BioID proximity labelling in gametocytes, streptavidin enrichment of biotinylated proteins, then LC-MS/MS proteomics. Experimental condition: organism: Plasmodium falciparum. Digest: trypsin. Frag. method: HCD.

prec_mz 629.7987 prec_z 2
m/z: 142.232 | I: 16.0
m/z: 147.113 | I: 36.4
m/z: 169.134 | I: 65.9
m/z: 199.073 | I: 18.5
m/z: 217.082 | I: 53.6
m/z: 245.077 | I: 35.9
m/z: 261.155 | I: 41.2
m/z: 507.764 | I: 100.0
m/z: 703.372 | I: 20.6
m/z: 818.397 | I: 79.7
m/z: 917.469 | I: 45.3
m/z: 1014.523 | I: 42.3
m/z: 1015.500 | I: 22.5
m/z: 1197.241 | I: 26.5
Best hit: DEPVDNNTINK
Est. probability: 0.99
PTMs: none
Monoisotopic mass: 1257.5837 Da
Matched intensity: 75%
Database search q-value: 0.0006
Fragment ions:
m/z 147.113: y_1
m/z 217.082: a_2
m/z 245.077: b_2
m/z 261.155: y_2
m/z 507.764: y_9++
m/z 703.372: y_6
m/z 818.397: y_7
m/z 917.469: y_8
m/z 1014.523: y_9